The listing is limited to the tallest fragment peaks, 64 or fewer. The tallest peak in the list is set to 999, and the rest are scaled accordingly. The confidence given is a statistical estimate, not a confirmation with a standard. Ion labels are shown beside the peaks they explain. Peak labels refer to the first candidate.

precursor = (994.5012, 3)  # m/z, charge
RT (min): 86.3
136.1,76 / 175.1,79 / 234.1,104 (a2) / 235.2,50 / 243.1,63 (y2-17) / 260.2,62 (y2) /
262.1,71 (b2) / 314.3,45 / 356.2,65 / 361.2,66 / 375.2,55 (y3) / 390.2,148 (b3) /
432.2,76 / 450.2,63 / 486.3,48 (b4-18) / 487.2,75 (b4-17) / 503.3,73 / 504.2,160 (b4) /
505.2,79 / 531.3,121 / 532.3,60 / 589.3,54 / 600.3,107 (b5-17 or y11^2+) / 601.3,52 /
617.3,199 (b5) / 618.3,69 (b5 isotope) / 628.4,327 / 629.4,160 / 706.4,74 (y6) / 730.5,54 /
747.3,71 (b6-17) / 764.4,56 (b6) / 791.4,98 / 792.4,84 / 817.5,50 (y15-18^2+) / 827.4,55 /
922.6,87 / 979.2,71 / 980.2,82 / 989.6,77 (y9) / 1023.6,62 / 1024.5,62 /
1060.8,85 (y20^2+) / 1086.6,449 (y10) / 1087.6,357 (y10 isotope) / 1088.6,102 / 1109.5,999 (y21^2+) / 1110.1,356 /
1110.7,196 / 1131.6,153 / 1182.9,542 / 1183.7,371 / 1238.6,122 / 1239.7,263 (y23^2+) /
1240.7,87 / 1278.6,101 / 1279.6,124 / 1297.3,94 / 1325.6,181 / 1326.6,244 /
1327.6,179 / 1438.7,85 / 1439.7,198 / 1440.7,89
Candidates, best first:
- NFQNIFPPSATLHLSN(+0.98)IPPSVSEDDLK (75%)

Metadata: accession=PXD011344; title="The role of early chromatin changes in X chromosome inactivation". The sample is from Mus musculus. Conditions of this sample: strain: TX1072 female embryonic stem cell line or derived clone; material: embryonic stem cell nuclear extract; extract: anti-FLAG immunoprecipitation, on-bead digest. The proteins were cleaved with trypsin. MS2 spectra: HCD, acquired on Orbitrap Fusion. Fragment tolerance: 0.5 m/z.